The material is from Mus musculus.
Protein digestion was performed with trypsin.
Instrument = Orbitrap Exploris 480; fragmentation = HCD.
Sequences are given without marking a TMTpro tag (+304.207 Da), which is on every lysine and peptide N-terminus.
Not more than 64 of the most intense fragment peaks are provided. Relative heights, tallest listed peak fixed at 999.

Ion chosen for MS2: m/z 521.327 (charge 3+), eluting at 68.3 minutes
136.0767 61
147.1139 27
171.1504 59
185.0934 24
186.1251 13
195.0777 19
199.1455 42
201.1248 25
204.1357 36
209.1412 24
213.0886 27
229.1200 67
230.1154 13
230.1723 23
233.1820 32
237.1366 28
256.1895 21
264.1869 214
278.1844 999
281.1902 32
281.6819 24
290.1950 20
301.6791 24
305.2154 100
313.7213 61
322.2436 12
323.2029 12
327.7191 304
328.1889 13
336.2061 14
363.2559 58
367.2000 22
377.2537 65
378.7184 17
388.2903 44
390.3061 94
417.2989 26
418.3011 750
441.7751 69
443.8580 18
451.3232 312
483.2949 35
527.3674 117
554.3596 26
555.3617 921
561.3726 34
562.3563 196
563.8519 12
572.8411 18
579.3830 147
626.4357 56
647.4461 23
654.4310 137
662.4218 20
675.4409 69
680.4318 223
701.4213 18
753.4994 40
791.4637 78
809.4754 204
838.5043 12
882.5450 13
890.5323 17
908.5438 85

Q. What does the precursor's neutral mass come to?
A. 1560.959 Da, found by subtracting 1.00728 from the m/z and multiplying the difference by 3.

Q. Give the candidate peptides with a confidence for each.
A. LHVVETQK [99%]

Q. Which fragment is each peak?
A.
int. VV-CO: 171.1504
int. VV: 199.1455
int. VE-CO: 201.1248
int. HV-CO: 209.1412
int. VE: 229.1200
int. TQ: 230.1154
int. HV: 237.1366
b2++: 278.1844
y2-NH3++: 281.6819
y2++: 290.1950
cleaved tag: 305.2154
b3++: 327.7191
int. VVE: 328.1889
int. HVV: 336.2061
b4++: 377.2537
a1+: 390.3061
b1+: 418.3011
b5++: 441.7751
y1+: 451.3232
b6-H2O++: 483.2949
a2+: 527.3674
b2+: 555.3617
y2-H2O+: 561.3726
y2-NH3+: 562.3563
y7++: 572.8411
y2+: 579.3830
a3+: 626.4357
b3+: 654.4310
y3-H2O+: 662.4218
y3+: 680.4318
b4+: 753.4994
y4-H2O+: 791.4637
y4+: 809.4754
b5+: 882.5450
y5-H2O+: 890.5323
y5+: 908.5438

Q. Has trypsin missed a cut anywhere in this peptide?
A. None.

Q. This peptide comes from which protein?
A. Dixin (Dixdc1, Q80Y83), residues 579 to 586.

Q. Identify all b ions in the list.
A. b1, b2, b3, b4 and b5.